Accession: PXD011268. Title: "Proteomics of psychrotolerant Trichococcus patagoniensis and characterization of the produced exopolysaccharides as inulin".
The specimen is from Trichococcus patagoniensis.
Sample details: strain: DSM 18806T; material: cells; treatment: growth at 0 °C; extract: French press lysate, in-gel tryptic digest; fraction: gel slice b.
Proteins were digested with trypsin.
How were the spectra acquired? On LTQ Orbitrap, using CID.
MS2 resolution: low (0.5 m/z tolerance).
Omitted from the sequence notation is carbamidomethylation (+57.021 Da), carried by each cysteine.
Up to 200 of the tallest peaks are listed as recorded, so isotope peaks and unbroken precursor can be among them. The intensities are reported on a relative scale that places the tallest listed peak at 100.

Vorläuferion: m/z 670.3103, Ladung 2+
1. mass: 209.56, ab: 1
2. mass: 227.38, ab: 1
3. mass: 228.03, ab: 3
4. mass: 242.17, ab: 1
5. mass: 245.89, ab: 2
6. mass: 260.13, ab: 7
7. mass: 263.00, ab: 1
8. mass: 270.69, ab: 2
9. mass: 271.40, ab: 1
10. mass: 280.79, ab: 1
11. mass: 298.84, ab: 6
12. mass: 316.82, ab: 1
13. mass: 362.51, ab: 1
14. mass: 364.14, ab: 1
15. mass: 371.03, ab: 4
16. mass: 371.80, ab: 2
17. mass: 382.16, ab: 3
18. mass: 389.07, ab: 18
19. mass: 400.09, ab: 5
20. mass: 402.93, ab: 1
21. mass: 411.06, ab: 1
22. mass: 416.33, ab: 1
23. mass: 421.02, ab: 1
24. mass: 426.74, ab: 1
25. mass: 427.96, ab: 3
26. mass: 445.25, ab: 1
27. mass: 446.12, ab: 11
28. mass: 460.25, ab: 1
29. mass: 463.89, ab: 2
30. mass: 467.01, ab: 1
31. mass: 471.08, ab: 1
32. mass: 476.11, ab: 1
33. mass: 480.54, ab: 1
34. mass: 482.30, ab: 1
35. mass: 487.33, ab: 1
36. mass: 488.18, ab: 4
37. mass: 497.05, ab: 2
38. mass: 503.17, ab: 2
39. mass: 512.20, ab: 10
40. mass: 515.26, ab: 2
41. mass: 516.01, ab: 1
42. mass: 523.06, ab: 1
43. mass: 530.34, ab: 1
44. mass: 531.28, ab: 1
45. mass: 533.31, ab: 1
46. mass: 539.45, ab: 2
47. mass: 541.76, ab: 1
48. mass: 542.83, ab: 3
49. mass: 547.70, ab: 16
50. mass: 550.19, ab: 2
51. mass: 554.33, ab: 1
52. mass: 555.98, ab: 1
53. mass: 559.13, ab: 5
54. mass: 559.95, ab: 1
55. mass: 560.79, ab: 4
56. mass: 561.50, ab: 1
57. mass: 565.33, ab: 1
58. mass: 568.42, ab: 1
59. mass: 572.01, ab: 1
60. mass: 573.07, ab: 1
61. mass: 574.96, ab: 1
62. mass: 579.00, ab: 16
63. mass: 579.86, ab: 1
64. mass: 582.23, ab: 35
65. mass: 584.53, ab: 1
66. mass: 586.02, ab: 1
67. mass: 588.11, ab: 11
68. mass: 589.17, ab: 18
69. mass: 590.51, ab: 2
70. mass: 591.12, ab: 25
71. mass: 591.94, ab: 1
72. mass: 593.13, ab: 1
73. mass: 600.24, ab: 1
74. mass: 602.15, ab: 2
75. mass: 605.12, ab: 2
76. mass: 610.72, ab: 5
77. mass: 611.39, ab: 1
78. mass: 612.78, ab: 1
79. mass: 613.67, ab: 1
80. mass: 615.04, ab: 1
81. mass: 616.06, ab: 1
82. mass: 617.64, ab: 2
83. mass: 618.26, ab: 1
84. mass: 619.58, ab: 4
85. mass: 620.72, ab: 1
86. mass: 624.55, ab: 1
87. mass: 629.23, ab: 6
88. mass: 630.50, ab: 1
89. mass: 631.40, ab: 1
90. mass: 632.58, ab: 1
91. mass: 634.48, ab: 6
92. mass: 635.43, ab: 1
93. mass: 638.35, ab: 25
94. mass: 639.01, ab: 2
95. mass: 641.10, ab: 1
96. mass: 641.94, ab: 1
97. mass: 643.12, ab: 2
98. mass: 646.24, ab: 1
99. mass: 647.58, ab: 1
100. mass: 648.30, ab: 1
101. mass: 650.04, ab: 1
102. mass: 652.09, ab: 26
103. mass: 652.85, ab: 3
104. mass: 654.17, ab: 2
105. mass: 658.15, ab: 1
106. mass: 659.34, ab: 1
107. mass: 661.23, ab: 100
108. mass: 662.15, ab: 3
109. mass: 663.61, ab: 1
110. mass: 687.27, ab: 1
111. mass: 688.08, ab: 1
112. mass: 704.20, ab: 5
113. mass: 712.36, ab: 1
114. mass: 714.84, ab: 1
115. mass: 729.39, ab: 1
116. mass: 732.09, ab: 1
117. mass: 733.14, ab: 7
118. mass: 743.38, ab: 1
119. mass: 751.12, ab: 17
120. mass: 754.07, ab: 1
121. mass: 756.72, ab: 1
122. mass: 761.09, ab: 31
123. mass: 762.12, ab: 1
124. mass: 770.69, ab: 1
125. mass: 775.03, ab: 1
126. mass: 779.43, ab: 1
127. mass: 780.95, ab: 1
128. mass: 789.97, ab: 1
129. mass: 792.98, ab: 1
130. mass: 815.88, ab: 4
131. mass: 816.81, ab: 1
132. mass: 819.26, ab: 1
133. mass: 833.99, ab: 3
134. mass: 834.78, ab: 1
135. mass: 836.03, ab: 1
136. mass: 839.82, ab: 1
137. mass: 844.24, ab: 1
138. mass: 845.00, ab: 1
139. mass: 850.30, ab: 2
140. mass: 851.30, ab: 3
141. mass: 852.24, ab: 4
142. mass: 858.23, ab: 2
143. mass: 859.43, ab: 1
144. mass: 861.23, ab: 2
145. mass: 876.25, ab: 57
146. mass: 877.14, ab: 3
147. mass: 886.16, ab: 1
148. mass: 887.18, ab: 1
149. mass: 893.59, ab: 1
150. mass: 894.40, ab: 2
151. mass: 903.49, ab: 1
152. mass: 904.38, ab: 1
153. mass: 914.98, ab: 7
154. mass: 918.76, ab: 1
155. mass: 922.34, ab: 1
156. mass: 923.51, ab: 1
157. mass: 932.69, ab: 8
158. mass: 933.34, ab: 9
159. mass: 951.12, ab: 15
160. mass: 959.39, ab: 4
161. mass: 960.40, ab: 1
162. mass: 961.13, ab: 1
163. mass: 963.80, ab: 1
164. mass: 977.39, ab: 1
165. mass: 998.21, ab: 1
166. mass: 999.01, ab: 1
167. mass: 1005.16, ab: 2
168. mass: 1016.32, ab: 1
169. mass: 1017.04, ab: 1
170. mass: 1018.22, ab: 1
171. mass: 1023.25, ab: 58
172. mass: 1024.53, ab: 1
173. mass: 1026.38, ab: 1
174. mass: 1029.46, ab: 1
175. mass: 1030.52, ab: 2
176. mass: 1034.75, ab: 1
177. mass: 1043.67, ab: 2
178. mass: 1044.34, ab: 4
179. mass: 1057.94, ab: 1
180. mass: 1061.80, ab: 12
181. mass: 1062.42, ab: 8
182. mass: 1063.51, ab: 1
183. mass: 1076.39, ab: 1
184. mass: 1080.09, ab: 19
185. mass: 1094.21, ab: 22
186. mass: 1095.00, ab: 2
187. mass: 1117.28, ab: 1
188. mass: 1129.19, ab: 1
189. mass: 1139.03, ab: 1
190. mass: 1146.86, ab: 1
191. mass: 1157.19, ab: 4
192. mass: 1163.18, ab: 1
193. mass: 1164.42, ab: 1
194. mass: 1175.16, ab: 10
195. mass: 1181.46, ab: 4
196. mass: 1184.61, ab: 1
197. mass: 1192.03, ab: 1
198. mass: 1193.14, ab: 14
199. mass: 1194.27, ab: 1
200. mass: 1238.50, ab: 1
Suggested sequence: TGSAM[+15.9949]DGDTVELK
Match confidence: 0.99
Alternatives: none close
Mods: oxidation on M5
Chemical formula: C53H90N14O24S
Calculated monoisotopic mass: 1338.5973 Da
Matched intensity: 65%
Bonds covered: 12 of 12
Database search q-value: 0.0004
Source protein: Ribonuclease R (rnr, A0A2T5IN73)
Location: 103-115
Species: Trichococcus patagoniensis
Precursor neutral mass: 1338.606 Da
Explained peaks: 661.23: precursor-H2O^2 | 1023.25: y9 | 876.25: y8 | 582.23: y11-H2O^2 | 761.09: y7 | 591.12: y11^2 | 1094.21: y10 | 1080.09: b11 | 389.07: y3 | 589.17: y5 | 751.12: b8 | 579.00: b6 | 547.70: y10^2 | 951.12: b10 | 1193.14: b12 | 446.12: b5-H2O | 1175.16: b12-H2O | 512.20: y9^2 | 933.34: b10-H2O | 260.13: y2 | 733.14: b8-H2O | 298.84: b4-H2O | 704.20: y6 | 488.18: y4 | 371.03: y3-H2O | 852.24: b9 | 619.58: y12^2 | 1181.46: y11 | 877.14: y8 iso1 | 833.99: b9-H2O | 228.03: b3-H2O | 463.89: b5 | 858.23: y8-H2O | 1005.16: y9-H2O | 245.89: b3 | 762.12: y7 iso1 | 859.43: y8-H2O iso1 | 1194.27: b12 iso1 | 579.86: b6 iso1